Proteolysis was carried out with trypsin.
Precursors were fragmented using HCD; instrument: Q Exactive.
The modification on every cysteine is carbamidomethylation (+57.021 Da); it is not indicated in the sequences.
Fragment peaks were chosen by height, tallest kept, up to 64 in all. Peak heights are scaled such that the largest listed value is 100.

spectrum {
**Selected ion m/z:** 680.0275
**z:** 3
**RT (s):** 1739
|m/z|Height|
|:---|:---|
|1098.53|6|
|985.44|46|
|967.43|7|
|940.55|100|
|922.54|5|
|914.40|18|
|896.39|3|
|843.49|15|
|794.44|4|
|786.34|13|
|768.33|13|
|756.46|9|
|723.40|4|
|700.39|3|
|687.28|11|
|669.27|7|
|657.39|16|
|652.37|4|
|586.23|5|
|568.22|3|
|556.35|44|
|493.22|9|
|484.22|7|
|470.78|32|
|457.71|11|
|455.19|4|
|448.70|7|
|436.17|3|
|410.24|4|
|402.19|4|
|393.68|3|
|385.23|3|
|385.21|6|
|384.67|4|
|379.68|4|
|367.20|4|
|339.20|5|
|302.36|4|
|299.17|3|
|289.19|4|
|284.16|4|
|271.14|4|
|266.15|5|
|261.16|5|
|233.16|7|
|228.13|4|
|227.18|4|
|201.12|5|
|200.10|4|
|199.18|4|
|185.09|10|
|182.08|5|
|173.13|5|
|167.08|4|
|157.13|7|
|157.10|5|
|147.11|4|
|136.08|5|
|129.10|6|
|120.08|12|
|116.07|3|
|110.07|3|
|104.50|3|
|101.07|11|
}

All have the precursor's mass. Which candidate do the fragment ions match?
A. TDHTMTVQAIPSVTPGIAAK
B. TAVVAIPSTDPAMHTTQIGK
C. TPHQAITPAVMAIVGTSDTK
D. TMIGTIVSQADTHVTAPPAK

A, TDHTMTVQAIPSVTPGIAAK.

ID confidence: almost certain, 99%
Matched peaks:
147.11	y1 +K
289.19	y3 +AA
556.35	y6 +PGI
657.39	y7 +T
756.46	y8 +V
843.49	y9 +S
940.55	y10 +P
470.78	y10^2
455.19	b4
586.23	b5 +M
687.28	b6 +T
786.34	b7 +V
393.68	b7^2
914.40	b8 +Q
457.71	b8^2
985.44	b9 +A
493.22	b9^2
1098.53	b10 +I
129.10	y1-18
201.12	y2-17
922.54	y10-18
568.22	b5-18
669.27	b6-18
768.33	b7-18
384.67	b7-18^2
896.39	b8-18
448.70	b8-18^2
967.43	b9-18
484.22	b9-18^2
157.10	int(PS-28)
167.08	int(PS-18)
185.09	int(PS)
200.10	int(QA)
228.13	int(VQ)
266.15	int(PSV-18)
284.16	int(PSV)
299.17	int(VQA)
339.20	int(PGIA)
385.21	int(PSVT)
410.24	int(QAIP)
101.07	Imm-Q
110.07	Imm-H